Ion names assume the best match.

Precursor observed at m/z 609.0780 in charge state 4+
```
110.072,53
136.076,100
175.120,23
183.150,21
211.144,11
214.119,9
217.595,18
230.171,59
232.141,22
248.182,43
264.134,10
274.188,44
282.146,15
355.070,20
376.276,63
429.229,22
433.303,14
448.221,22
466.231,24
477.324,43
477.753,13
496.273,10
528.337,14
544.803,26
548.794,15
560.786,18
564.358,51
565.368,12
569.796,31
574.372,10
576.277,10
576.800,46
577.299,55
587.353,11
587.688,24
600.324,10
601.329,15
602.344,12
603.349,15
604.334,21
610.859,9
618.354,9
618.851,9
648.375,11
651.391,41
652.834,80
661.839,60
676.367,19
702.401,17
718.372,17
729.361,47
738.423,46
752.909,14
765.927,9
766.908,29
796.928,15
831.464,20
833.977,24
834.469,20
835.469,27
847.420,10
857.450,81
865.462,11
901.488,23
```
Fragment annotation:
m/z 376.276: y1+ +K[TMT6plex]
m/z 477.324: y2+ +T
m/z 564.358: y3+ +S
m/z 651.391: y4+ +S
m/z 738.423: y5+ +S
m/z 901.488: y6+ +Y
m/z 601.329: b3+ +[TMT6plex]-YAH
m/z 857.450: b5+ +QQ
m/z 429.229: b5++
m/z 477.753: b6++ +P
m/z 569.796: b8++ +PS
m/z 661.839: b10++ +PS
m/z 766.908: b12++ +PI
m/z 560.786: b8-H2O++
m/z 652.834: b10-H2O++
m/z 183.150: internal PI-CO
m/z 211.144: internal PI
m/z 264.134: internal PPS-H2O
m/z 282.146: internal PPS
m/z 466.231: internal PPSPS
m/z 110.072: immonium H
m/z 136.076: immonium Y
m/z 230.171: whole tag
Sequence: [TMT6plex]-YAHQQPPSPSPIYSSSTK[TMT6plex] (very strong)
Mods: a TMT 6/10/11-plex tag on the N-terminus and a TMT 6/10/11-plex tag on K18; Molecular formula: C104[13C]8H171N25[15N]2O33; Calculated mass: 2432.2742 Da; Error: +3.6 ppm; Matched intensity: 53%; Bond coverage: 11 of 17; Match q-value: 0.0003; Protein match: Paxillin (Pxn, Q66H76); Location: 76-93; Taxon: Rattus norvegicus

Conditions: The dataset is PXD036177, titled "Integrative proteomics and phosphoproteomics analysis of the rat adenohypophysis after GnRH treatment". Taxon: Rattus norvegicus. Experimental condition: material: adenohypophysis; multiplexed conditions: negative control and GnRH (gonadorelin) treated. The digest was prepared with trypsin. The measurements used Q Exactive HF as the mass spectrometer and HCD for fragmentation.